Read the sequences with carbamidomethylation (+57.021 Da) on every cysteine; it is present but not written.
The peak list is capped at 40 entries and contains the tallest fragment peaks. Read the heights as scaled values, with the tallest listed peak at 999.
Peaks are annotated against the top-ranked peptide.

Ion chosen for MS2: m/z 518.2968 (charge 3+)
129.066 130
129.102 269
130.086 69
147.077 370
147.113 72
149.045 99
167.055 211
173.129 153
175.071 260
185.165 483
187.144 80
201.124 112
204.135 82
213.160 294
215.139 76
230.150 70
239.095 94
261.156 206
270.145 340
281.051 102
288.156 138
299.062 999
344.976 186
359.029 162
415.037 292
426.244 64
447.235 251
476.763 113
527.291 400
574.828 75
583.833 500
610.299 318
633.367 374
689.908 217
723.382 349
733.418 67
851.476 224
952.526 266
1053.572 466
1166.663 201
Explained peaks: 147.113 -> y1 | 204.135 -> y2 | 261.156 -> y3 | 447.235 -> y4 | 610.299 -> y5 | 723.382 -> y6 | 851.476 -> y7 | 426.244 -> y7²⁺ | 952.526 -> y8 | 476.763 -> y8²⁺ | 1053.572 -> y9 | 527.291 -> y9²⁺ | 1166.663 -> y10 | 583.833 -> y10²⁺ | 633.367 -> y11²⁺ | 689.908 -> y12²⁺ | 733.418 -> y13²⁺ | 175.071 -> b2 | 288.156 -> b3 | 129.102 -> y1-H2O | 130.086 -> y1-NH3 | 574.828 -> y10-H2O²⁺ | 270.145 -> b3-H2O | 147.077 -> a2 | 173.129 -> internal-SL-CO | 185.165 -> internal-LV-CO | 187.144 -> internal-IT-CO | 201.124 -> internal-SL | 213.160 -> internal-LV | 215.139 -> internal-IT | 230.150 -> internal-TK
Putative IDs:
1. SSLVITTKLYWGGK, 99%
Calculated mass: 1551.8661 Da
Error: +1.6 ppm
Explained intensity: 75%
Bonds covered: 13 of 13
Protein: Voltage-gated potassium channel subunit beta-1 (KCNAB1, Q14722)
Residues: 163-176
Order not fixed by the main ion series: none

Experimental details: The sample was sourced from Homo sapiens. The peptides come from proteins digested with trypsin. Note that fragmentation was by HCD.